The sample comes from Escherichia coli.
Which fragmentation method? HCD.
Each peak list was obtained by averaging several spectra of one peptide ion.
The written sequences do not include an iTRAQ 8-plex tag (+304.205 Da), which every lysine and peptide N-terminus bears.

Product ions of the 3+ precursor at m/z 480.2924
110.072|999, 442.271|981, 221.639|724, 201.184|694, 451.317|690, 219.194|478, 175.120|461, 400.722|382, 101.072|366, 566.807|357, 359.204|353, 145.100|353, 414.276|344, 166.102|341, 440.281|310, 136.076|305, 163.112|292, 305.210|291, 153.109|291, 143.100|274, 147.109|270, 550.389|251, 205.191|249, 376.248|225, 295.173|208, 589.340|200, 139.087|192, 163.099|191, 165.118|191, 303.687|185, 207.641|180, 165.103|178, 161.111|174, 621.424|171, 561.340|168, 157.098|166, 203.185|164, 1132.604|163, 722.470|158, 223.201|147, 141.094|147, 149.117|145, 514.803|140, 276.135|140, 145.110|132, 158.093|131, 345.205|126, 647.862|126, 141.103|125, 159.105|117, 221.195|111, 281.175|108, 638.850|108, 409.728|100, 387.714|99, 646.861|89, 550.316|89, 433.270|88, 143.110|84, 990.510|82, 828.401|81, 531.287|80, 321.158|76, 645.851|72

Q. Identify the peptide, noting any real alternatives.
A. {"HFQTAVK": "99%"}

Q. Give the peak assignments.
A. 110.07 (Imm-H) | 442.27 (b1) | 221.64 (b1++) | 451.32 (y1) | 400.72 (b4-H2O++) | 101.07 (Imm-Q) | 359.20 (b3++) | 414.28 (a1) | 305.21 (intact tag) | 550.39 (y2) | 295.17 (b2++) | 589.34 (b2) | 621.42 (y3) | 561.34 (a2) | 722.47 (y4) | 409.73 (b4++)

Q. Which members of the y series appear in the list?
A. y1, y2, y3 and y4.